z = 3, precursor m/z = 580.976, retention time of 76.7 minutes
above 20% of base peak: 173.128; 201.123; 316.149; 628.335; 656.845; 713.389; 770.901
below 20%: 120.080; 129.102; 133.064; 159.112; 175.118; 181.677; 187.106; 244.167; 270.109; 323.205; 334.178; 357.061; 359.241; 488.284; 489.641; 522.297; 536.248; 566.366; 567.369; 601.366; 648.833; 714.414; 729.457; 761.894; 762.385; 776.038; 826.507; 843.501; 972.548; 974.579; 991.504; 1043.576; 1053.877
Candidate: TVDIGPDAENKIEALR
Match confidence: high
Share of listed intensity explained: 78% | Cleavages seen: 12 of 15 | Observed mass: 1739.906 Da | Order not fixed by the main ion series: T1-V2, P6-D7, A14-L15
Assigned peaks:
| m/z | ion |
|---|---|
| 173.128 | a2 |
| 175.118 | y1 |
| 201.123 | b2 |
| 270.109 | internal GPD |
| 316.149 | b3 |
| 359.241 | y3 |
| 488.284 | y4 |
| 522.297 | y9^2+ |
| 601.366 | y5 |
| 628.335 | y11^2+ |
| 656.845 | y12^2+ |
| 713.389 | y13^2+ |
| 729.457 | y6 |
| 761.894 | y14-18^2+ |
| 762.385 | y14-17^2+ |
| 770.901 | y14^2+ |
| 843.501 | y7 |
| 972.548 | y8 |
| 1043.576 | y9 |

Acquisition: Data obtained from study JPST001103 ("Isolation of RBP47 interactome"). The analysed material came from Arabidopsis thaliana. The sample: material: leaf; extract: anti-GFP immunoprecipitate, on-bead tryptic digest. Proteolysis: trypsin. The data come from LTQ Orbitrap.